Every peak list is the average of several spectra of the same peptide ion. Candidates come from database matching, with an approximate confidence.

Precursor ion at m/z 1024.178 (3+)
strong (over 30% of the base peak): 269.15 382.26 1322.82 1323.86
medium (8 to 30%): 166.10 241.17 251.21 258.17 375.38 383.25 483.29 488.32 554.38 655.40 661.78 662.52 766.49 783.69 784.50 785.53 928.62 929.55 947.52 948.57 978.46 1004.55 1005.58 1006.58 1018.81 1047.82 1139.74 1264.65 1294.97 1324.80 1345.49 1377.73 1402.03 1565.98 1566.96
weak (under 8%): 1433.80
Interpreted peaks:
mz,ion
375.38,y3+
488.32,y4+
928.62,y8+
1322.82,y12+
1565.98,y14+
783.69,y14++
1294.97,y23++
1345.49,y24++
1402.03,y25++
269.15,b2+
382.26,b3+
483.29,b4+
554.38,b5+
655.40,b6+
784.50,b7+
947.52,b8+
1004.55,b9+
1264.65,b11+
1377.73,b12+
258.17,y2-H2O+
1433.80,y13-H2O+
251.21,b2-H2O+
766.49,b7-H2O+
1006.58,b18-H2O++
241.17,a2+
383.25,b3+ isotope
785.53,b7+ isotope
1005.58,b9+ isotope
1323.86,y12+ isotope
1566.96,y14+ isotope
Peptide candidates: {"MHLTATEYGPYLQNEPSPLHTTTIVEK": "99%"}
Theoretical neutral mass: 3069.5117 Da
Intensity explained: 82%
Cleavages seen: 15 of 26
Order not fixed by the main ion series: M1-H2, P10-Y11, N14-E15, P16-L19, H20-T23, V25-K27

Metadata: The biological source of the sample is Zea mays. Fragmentation method: HCD. Fragments were measured at unit resolution, so match them within 0.5 m/z.